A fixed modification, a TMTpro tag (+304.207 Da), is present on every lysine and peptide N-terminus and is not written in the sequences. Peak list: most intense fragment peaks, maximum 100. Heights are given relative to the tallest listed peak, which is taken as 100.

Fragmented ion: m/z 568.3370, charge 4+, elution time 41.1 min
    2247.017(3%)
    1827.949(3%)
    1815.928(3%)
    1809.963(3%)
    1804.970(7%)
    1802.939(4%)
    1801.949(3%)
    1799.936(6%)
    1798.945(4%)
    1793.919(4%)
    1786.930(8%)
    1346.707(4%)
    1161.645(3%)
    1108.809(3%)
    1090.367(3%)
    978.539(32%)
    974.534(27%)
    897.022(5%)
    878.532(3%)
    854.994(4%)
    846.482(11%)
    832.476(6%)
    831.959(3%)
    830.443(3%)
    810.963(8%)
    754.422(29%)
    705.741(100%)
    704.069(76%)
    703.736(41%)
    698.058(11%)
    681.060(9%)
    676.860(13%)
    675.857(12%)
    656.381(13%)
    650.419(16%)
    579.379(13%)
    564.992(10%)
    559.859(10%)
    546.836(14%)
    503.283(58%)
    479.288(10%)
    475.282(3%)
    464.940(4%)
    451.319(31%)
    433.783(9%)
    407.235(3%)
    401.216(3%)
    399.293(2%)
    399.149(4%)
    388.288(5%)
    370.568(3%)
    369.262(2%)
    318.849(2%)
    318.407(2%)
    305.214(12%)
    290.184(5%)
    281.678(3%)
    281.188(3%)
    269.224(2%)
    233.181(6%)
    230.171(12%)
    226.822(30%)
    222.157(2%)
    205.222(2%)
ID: KESRPGEDIAQK
Assignment confidence: high, 99%
Chemical formula: C80[13C]21H171N21[15N]6O30
Monoisotopic mass: 2269.3212 Da
Bond coverage: 8 of 11
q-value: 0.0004
From protein: Nucleoside-diphosphate-sugar epimerases (Bd1175, Q6MNR3)
Residues: 162-173
Observed mass: 2269.319 Da
Stretches of unproven order: S3-R4, P5-E7
Fragment assignments:
503.283: b8+++
451.319: y1
754.422: b8++
650.419: y3
546.836: b4-NH3++
579.379: y2
305.214: whole tag
846.482: b10++
433.783: b2++
810.963: b9++
464.940: b7+++
399.149: int PGED
878.532: y5
370.568: b4+++
1161.645: y8
281.678: y2-NH3++
369.262: b1++

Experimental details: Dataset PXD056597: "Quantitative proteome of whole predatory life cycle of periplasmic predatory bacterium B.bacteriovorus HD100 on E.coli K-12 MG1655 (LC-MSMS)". The sample was obtained from Bdellovibrio bacteriovorus HD100. The sample: strain: HD100 and K-12 MG1655; material: cell pellet; genotype: wild type; medium: Ca/HEPES buffer. Digestion was done with trypsin. Measured on Orbitrap Fusion Lumos.